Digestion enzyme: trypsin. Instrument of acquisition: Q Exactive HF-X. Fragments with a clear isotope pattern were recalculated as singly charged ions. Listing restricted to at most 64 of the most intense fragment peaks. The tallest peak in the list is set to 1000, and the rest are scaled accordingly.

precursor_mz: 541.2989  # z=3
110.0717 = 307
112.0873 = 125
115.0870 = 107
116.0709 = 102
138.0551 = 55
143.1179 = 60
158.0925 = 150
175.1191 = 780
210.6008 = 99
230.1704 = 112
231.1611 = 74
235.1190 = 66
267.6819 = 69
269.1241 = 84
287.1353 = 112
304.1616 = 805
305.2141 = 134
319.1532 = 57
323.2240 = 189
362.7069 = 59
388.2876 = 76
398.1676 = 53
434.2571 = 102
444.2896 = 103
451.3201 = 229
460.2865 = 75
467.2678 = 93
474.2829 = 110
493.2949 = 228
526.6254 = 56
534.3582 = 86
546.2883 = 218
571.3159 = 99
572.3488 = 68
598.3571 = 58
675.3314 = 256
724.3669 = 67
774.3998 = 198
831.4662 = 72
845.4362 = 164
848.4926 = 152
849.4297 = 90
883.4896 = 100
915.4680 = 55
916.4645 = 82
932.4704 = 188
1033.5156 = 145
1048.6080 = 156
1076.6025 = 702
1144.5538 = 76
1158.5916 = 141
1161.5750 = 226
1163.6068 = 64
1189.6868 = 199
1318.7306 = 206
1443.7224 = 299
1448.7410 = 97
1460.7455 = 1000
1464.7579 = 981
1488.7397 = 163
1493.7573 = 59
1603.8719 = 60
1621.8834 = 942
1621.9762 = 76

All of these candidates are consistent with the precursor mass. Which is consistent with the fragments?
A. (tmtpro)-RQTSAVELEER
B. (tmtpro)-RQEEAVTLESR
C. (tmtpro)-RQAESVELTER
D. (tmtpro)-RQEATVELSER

Pick A, (tmtpro)-RQTSAVELEER. Matching the b and y ions to the spectrum gives 15 for A, 4 for B, 6 for C and 6 for D.

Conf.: almost certain
Peak labels: 1621.88 = parent, 304.16 = y2, 175.12 = y1, 1076.60 = b7, 675.33 = y5, 1161.58 = y10, 546.29 = y4, 1318.73 = b9, 1189.69 = b8, 774.40 = y6, 932.47 = y8, 845.44 = y7, 1048.61 = a7, 848.49 = b5, 158.09 = y1-17, 1033.52 = y9, 305.21 = cleaved tag, 112.09 = immonium R-17, 287.14 = y2-17, 474.28 = b6^2, 1144.55 = y10-17, 231.16 = b1^2, 831.47 = b5-17, 572.35 = b2-17